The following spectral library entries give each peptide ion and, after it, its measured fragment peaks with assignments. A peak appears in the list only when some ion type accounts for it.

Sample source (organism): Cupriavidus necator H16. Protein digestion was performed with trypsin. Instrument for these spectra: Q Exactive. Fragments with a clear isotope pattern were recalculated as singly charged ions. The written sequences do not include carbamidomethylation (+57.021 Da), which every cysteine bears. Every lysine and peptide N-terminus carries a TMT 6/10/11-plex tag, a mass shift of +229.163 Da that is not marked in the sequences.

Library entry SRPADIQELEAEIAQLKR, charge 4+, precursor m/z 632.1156
101.072 : 2% (immonium Q)
102.056 : 2% (immonium E)
175.120 : 4% (y1)
230.171 : 9% (whole tag)
284.125 : 1% (int. PAD)
456.278 : 2% (b2-NH3)
515.353 : 1% (y2-NH3)
739.396 : 4% (b5-NH3)
756.423 : 21% (b5)
827.531 : 1% (y5-NH3)
832.443 : 10% (b13-H2O++)
844.560 : 2% (y5)
852.481 : 1% (b6-NH3)
869.506 : 1% (b6)
957.643 : 6% (y6)
969.570 : 2% (a7)
997.566 : 4% (b7)
1086.687 : 1% (y7)
1098.613 : 2% (a8)
1126.609 : 10% (b8)
1157.724 : 5% (y8)
1239.702 : 6% (b9)
1286.765 : 5% (y9)
1368.734 : 8% (b10)
1399.849 : 6% (y10)
1439.773 : 6% (b11)
1528.892 : 4% (y11)
1540.820 : 1% (a12)
1568.811 : 8% (b12)
1639.923 : 2% (y12-NH3)
1656.950 : 3% (y12)
1681.892 : 1% (b13)
1770.035 : 6% (y13)
2053.143 : 1% (y16)
2525.451 : 100% (precursor)
ID confidence: very strong